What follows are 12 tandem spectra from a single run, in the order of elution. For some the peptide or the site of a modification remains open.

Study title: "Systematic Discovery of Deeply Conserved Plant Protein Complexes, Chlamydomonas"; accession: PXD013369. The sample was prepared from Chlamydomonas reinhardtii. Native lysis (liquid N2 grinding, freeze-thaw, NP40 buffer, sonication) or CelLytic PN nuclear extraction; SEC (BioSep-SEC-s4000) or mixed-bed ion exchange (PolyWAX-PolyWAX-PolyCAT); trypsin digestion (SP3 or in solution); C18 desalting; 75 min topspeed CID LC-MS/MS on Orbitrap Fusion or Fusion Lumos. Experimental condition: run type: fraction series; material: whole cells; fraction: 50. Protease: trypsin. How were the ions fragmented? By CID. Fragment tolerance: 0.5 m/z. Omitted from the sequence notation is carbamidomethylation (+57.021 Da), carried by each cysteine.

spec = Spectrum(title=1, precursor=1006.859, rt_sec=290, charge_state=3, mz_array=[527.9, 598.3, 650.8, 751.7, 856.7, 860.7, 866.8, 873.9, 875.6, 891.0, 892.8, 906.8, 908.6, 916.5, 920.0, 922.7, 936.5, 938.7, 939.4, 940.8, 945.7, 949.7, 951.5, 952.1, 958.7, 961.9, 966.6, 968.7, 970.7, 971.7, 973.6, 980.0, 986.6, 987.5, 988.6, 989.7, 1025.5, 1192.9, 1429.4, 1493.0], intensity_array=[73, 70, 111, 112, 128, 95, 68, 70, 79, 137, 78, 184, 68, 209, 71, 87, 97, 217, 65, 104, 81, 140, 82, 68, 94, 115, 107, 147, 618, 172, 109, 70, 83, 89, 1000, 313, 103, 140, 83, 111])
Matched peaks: -
First choice: no peptide assigned

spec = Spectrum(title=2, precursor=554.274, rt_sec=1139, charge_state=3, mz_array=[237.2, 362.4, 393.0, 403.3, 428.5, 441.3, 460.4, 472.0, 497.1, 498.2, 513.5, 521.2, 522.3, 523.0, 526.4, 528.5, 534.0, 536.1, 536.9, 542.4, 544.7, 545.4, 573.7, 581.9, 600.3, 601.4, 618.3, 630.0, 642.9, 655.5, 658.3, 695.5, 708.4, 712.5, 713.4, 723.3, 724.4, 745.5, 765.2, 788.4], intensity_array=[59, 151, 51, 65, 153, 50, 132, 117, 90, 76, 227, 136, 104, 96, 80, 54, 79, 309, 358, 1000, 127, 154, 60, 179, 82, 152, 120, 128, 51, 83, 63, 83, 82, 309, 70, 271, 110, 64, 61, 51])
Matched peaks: {"y5": 403.3, "y6 +G": 460.4, "y8 +GT": 618.3, "b8++": 393.0, "b9++ +A": 428.5, "b10++ +S": 472.0, "b13++ +TGT": 601.4, "b14++ +G": 630.0, "b15++ +G": 658.3, "y8-H2O": 600.3, "y10-H2O": 788.4, "y17-H2O++": 708.4}
First choice: RAPGPSAFASTGTGGGGGR
Estimated confidence: 60%

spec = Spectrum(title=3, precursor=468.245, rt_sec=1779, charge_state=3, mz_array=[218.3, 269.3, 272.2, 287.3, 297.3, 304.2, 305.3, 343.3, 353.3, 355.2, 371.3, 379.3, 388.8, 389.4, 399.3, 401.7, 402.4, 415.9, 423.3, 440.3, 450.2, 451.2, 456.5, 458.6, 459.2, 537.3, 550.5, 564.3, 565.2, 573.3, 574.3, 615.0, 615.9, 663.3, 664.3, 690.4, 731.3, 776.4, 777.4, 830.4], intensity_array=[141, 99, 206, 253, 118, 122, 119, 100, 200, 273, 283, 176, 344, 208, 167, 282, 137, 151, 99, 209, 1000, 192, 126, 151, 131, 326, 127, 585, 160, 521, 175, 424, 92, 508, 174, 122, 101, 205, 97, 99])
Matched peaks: -
First choice: no peptide assigned

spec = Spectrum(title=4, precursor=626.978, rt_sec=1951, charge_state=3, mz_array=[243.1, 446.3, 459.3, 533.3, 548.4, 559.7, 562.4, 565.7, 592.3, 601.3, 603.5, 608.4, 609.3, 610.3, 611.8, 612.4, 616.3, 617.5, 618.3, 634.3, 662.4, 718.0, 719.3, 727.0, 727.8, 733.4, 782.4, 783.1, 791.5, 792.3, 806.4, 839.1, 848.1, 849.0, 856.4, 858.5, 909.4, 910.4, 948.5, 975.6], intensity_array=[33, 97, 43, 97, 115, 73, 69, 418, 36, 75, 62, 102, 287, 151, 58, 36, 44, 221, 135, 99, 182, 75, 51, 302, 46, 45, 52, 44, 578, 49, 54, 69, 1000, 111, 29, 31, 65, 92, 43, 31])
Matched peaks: {"y9++": 562.4, "y10++ +V": 611.8, "y11++ +T": 662.4, "y12++ +E": 727.0, "y13++ +E": 791.5, "y14++ +L": 848.1, "y14+++": 565.7, "y13-H2O++": 782.4}
First choice: ALLEETVDEHSHTLER
Estimated confidence: 90%

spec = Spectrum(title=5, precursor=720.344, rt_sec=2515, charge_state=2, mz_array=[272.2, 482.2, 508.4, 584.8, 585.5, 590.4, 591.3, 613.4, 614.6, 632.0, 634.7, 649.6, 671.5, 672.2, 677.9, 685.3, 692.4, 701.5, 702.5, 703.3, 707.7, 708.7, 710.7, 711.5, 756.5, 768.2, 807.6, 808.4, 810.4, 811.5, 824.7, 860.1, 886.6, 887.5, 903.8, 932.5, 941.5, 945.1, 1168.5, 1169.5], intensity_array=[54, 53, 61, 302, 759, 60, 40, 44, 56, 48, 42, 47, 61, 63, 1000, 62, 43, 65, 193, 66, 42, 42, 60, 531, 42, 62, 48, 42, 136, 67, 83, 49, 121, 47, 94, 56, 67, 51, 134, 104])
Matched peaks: {"y5": 590.4, "y7 +GY": 810.4, "y8 +M": 941.5, "b4-NH3": 482.2, "b5-NH3": 613.4, "prec-H2O++": 711.5, "y7 M+1": 811.5}
First choice: QLEQMGYNMGIR
Estimated confidence: 60%

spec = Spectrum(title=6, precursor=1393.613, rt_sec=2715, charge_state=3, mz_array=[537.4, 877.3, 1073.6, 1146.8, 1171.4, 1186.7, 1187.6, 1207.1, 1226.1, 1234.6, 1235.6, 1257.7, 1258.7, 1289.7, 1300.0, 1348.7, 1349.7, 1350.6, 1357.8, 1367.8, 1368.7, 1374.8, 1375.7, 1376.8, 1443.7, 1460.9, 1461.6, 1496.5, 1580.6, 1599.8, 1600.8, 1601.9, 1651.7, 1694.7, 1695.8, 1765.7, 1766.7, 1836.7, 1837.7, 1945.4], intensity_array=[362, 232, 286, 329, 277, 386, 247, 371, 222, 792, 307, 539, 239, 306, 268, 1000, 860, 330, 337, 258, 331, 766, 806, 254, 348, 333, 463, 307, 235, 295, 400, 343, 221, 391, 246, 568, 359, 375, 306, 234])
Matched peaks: -
First choice: no reliable match

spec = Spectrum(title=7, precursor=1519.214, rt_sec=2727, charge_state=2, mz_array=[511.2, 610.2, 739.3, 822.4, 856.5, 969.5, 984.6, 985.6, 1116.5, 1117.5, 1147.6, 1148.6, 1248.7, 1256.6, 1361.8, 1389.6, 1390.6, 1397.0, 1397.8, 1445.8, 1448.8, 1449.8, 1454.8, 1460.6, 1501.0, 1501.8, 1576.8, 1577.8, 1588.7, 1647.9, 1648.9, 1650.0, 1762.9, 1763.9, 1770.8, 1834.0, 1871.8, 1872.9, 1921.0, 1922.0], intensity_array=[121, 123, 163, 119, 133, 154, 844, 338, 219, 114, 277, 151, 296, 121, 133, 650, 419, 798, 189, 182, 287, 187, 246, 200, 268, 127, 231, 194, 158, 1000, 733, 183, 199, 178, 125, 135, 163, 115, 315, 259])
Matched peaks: -
First choice: no peptide assigned

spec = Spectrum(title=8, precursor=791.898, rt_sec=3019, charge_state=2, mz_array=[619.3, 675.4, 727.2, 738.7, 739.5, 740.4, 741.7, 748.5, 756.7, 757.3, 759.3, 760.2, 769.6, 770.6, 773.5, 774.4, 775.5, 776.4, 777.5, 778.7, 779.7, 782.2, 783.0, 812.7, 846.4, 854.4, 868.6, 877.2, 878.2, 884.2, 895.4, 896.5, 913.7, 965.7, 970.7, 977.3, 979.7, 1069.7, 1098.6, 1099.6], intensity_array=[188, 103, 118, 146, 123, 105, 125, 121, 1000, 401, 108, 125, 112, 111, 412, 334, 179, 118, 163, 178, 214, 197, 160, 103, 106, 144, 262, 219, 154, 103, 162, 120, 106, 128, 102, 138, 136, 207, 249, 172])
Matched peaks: -
First choice: unknown

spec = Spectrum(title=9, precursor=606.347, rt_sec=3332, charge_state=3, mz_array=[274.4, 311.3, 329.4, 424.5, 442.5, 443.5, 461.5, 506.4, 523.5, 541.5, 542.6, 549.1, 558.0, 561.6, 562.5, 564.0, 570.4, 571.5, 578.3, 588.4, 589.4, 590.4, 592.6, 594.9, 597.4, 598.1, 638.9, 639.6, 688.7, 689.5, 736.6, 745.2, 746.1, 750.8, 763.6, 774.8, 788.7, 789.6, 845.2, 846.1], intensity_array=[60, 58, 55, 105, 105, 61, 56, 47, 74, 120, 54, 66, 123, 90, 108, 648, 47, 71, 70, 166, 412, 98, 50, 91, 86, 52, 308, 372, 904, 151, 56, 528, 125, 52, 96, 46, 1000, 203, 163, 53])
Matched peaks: {"y2 +VR": 274.4, "y11++": 638.9, "y12++ +V": 688.7, "y13++ +L": 745.2, "y14++ +S": 788.7, "y15++ +L": 845.2, "y15+++": 564.0, "b5": 442.5, "b12++": 589.4, "b15-H2O++": 763.6}
First choice: GALSLVPVLDLVNHDVR
Estimated confidence: 90%

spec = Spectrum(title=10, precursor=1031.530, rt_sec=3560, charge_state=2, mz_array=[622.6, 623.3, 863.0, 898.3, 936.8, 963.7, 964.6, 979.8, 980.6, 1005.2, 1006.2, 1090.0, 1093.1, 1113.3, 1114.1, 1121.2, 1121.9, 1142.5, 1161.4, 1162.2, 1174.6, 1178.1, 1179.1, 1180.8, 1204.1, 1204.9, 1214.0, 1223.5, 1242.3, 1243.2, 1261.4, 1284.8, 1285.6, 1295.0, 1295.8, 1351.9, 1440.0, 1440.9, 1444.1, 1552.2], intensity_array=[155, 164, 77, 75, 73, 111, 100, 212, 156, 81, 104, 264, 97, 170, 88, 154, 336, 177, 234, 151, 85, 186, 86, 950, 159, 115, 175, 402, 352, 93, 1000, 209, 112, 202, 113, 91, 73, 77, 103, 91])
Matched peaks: {"y7": 623.3, "b16": 1440.0, "y14 or b14": 1295.8, "b16 M+1": 1440.9}
First choice: LRAGAGSPGADRVSGSGAGGHPK
Estimated confidence: 50%

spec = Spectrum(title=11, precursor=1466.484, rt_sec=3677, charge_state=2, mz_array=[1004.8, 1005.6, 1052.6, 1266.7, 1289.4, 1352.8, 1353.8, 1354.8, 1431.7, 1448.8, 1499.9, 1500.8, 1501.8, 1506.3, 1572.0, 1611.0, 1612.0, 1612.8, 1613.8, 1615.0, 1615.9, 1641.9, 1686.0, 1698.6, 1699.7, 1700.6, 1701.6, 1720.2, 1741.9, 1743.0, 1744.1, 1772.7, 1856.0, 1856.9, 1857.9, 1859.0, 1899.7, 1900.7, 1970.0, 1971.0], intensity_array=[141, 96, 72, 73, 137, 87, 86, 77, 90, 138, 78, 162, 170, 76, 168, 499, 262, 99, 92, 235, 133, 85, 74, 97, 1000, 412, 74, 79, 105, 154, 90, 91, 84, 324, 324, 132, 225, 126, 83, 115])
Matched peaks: -
First choice: none found

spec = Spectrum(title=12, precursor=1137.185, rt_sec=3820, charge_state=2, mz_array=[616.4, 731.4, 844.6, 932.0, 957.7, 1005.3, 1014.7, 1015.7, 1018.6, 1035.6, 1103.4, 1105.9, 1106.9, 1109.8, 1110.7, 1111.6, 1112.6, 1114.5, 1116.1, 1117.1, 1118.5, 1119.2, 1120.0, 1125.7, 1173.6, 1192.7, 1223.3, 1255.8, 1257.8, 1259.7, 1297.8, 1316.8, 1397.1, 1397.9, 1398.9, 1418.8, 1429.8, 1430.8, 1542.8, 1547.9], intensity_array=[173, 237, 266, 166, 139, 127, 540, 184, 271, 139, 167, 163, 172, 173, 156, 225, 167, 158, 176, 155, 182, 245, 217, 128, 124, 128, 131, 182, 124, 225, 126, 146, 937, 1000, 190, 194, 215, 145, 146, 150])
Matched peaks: -
First choice: no peptide assigned